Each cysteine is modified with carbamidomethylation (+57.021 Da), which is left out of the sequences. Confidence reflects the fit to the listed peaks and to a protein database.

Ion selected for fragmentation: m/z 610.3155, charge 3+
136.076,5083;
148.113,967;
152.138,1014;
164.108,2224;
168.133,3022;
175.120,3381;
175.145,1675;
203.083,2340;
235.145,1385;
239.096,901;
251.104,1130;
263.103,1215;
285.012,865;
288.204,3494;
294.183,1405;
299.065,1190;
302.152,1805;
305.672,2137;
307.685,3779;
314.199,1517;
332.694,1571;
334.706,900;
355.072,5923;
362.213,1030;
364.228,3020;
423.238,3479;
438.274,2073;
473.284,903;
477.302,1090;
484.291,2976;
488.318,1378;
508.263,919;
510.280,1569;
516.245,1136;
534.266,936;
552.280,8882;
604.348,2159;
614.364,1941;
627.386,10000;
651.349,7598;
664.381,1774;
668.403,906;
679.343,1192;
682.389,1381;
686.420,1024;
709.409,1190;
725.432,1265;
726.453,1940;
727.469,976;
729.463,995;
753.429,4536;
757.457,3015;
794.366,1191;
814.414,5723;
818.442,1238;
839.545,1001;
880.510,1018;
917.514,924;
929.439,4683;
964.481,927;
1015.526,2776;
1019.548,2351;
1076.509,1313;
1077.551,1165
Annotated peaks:
136.076  imm Y
175.120  y1
423.238  y3
508.263  b9++
534.266  y4-H2O
552.280  y4
651.349  y5
725.432  a7
753.429  b7
814.414  y6
929.439  y7
1015.526  b9
1076.509  y8
Possible sequences:
1. PIDKKGNFN[+0.9840]YVEFTR: 99%
Modifications: deamidation on N9
Bond coverage: 7 of 14
Source protein: Myosin regulatory light polypeptide 9 (MYL9, P24844)
Precursor neutral mass: 1827.925 Da

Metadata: Species sampled: Homo sapiens. Fragmentation was done with HCD.